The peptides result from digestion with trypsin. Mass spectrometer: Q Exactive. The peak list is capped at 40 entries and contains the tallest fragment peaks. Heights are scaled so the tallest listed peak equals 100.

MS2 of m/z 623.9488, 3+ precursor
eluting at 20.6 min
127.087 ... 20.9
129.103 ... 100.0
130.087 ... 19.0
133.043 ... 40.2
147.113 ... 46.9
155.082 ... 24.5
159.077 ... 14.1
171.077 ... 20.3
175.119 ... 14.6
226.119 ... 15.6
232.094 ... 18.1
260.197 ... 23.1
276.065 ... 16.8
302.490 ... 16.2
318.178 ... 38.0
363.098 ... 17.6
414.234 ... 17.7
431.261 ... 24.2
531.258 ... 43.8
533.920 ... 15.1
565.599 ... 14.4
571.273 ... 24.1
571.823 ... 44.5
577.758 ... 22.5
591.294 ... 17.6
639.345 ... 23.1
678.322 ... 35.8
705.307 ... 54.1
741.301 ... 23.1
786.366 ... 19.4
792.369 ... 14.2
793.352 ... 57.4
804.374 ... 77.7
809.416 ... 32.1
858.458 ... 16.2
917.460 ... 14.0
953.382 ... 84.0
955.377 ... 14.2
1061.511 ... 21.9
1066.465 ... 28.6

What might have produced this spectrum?
SKSGSEEVLC[+57.0215]DSC[+57.0215]IGNK (0.99)

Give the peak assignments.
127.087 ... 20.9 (?)
129.103 ... 100.0 (y1-H2O)
130.087 ... 19.0 (y1-NH3)
133.043 ... 40.2 (imm(C(cam)))
147.113 ... 46.9 (y1)
155.082 ... 24.5 (?)
159.077 ... 14.1 (?)
171.077 ... 20.3 (?)
175.119 ... 14.6 (?)
226.119 ... 15.6 (?)
232.094 ... 18.1 (internal SGS)
260.197 ... 23.1 (?)
276.065 ... 16.8 (internal C[+57.0215]D)
302.490 ... 16.2 (?)
318.178 ... 38.0 (y3)
363.098 ... 17.6 (internal C[+57.0215]DS)
414.234 ... 17.7 (y4-NH3)
431.261 ... 24.2 (y4)
531.258 ... 43.8 (?)
533.920 ... 15.1 (?)
565.599 ... 14.4 (?)
571.273 ... 24.1 (?)
571.823 ... 44.5 (?)
577.758 ... 22.5 (?)
591.294 ... 17.6 (y5)
639.345 ... 23.1 (?)
678.322 ... 35.8 (y6)
705.307 ... 54.1 (b7)
741.301 ... 23.1 (?)
786.366 ... 19.4 (b8-H2O)
792.369 ... 14.2 (?)
793.352 ... 57.4 (y7)
804.374 ... 77.7 (b8)
809.416 ... 32.1 (?)
858.458 ... 16.2 (?)
917.460 ... 14.0 (b9)
953.382 ... 84.0 (y8)
955.377 ... 14.2 (?)
1061.511 ... 21.9 (?)
1066.465 ... 28.6 (y9)

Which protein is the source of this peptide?
Tripartite motif-containing protein 29 (TRIM29, Q14134), residues 164 to 180.

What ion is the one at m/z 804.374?
Ion b8 is the peak at m/z 804.374: the first 8 residues (SKSGSEEV), charge 1+.

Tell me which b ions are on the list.
b7, b8 and b9.